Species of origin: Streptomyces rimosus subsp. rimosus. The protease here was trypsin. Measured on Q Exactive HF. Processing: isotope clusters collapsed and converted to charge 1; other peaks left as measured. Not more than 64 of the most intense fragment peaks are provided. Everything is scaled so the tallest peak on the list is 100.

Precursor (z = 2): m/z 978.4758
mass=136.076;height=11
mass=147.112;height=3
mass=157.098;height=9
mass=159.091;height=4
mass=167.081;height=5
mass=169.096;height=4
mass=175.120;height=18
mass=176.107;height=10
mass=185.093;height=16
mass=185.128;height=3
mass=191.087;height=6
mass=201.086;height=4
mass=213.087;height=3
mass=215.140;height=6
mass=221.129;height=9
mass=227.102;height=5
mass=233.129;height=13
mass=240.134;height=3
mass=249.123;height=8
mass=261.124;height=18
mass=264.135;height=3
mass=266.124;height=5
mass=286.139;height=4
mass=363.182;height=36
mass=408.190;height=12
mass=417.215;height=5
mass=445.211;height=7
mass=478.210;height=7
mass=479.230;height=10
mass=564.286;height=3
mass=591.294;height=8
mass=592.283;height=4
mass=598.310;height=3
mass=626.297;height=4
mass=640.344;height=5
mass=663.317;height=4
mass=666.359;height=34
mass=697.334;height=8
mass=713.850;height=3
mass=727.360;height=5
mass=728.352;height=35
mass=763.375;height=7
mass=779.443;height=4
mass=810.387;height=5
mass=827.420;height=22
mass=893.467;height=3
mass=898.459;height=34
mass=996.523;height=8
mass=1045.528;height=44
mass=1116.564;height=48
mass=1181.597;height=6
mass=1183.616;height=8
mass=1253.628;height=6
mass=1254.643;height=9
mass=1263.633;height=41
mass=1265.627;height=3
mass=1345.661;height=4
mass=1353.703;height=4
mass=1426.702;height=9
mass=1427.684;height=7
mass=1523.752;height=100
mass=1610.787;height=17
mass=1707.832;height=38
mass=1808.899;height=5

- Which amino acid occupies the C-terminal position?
  R, that is, arginine.

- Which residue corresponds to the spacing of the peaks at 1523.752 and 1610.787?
  Observed 87.035, residue mass 87.032, matched to serine (S).

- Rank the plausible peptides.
  #1 FTPSPYFAFAVHIDGMR	99%

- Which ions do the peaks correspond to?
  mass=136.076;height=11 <imm Y>
mass=147.112;height=3 <?>
mass=157.098;height=9 <internal PS-CO>
mass=159.091;height=4 <?>
mass=167.081;height=5 <internal PS-H2O>
mass=169.096;height=4 <?>
mass=175.120;height=18 <y1>
mass=176.107;height=10 <?>
mass=185.093;height=16 <internal PS>
mass=185.128;height=3 <?>
mass=191.087;height=6 <?>
mass=201.086;height=4 <?>
mass=213.087;height=3 <?>
mass=215.140;height=6 <?>
mass=221.129;height=9 <a2>
mass=227.102;height=5 <?>
mass=233.129;height=13 <internal PY-CO>
mass=240.134;height=3 <?>
mass=249.123;height=8 <b2>
mass=261.124;height=18 <internal PY>
mass=264.135;height=3 <?>
mass=266.124;height=5 <?>
mass=286.139;height=4 <internal TPS>
mass=363.182;height=36 <y3>
mass=408.190;height=12 <internal PYF>
mass=417.215;height=5 <?>
mass=445.211;height=7 <internal PSPY>
mass=478.210;height=7 <y4>
mass=479.230;height=10 <internal PYFA>
mass=564.286;height=3 <?>
mass=591.294;height=8 <y5>
mass=592.283;height=4 <internal PSPYF>
mass=598.310;height=3 <?>
mass=626.297;height=4 <internal PYFAF>
mass=640.344;height=5 <?>
mass=663.317;height=4 <internal PSPYFA>
mass=666.359;height=34 <?>
mass=697.334;height=8 <internal PYFAFA>
mass=713.850;height=3 <y12++>
mass=727.360;height=5 <?>
mass=728.352;height=35 <y6>
mass=763.375;height=7 <?>
mass=779.443;height=4 <?>
mass=810.387;height=5 <?>
mass=827.420;height=22 <y7>
mass=893.467;height=3 <?>
mass=898.459;height=34 <y8>
mass=996.523;height=8 <?>
mass=1045.528;height=44 <y9>
mass=1116.564;height=48 <y10>
mass=1181.597;height=6 <?>
mass=1183.616;height=8 <?>
mass=1253.628;height=6 <?>
mass=1254.643;height=9 <?>
mass=1263.633;height=41 <y11>
mass=1265.627;height=3 <?>
mass=1345.661;height=4 <?>
mass=1353.703;height=4 <?>
mass=1426.702;height=9 <y12>
mass=1427.684;height=7 <?>
mass=1523.752;height=100 <y13>
mass=1610.787;height=17 <y14>
mass=1707.832;height=38 <y15>
mass=1808.899;height=5 <y16>

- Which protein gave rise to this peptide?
  Cyclic pyranopterin monophosphate synthase 1 (moaA1, A0ABY3YUF3), residues 119 to 135.